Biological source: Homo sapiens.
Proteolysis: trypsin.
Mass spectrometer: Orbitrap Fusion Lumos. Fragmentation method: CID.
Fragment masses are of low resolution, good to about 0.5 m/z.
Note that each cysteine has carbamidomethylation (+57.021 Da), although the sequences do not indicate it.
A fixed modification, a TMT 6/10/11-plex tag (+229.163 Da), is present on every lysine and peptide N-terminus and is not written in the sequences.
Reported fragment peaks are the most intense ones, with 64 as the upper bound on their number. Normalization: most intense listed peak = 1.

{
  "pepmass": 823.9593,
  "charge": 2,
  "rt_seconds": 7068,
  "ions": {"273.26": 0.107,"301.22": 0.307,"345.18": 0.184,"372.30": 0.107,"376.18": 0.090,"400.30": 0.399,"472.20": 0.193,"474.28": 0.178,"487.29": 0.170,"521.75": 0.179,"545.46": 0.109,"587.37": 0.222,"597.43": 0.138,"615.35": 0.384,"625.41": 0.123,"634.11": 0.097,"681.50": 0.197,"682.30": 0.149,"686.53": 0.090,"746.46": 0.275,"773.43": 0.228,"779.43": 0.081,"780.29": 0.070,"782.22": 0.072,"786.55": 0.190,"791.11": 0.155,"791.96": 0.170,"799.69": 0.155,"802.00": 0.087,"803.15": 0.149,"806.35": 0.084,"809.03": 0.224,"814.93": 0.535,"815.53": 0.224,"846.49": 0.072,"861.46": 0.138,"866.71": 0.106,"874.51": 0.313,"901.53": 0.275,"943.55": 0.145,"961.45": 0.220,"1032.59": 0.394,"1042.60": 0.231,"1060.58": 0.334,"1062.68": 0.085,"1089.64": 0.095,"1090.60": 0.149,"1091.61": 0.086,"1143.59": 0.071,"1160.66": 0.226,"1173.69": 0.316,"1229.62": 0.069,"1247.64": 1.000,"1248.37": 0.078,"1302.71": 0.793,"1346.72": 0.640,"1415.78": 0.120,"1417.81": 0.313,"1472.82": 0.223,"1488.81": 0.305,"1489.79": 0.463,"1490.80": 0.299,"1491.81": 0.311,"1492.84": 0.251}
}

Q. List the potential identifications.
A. AVSQMQSVIELGR
Match probability: 99%
Not ruled out: n/a

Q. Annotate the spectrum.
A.
a1: 273.26
b1: 301.22
y3: 345.18
a2: 372.30
b2: 400.30
y4: 474.28
b3: 487.29
y5: 587.37
b4-H2O: 597.43
b4: 615.35
y6: 686.53
b5: 746.46
y7: 773.43
parent-H2O++: 814.93
a6: 846.49
b6: 874.51
y8: 901.53
b7-H2O: 943.55
b7: 961.45
y9: 1032.59
b8-H2O: 1042.60
b8: 1060.58
y10-NH3: 1143.59
y10: 1160.66
b9: 1173.69
y11-H2O: 1229.62
y11: 1247.64
b10: 1302.71
y12: 1346.72
b11: 1415.78
b12: 1472.82

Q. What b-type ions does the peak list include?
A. b1, b2, b3, b4, b5, b6, b7, b8, b9, b10, b11 and b12.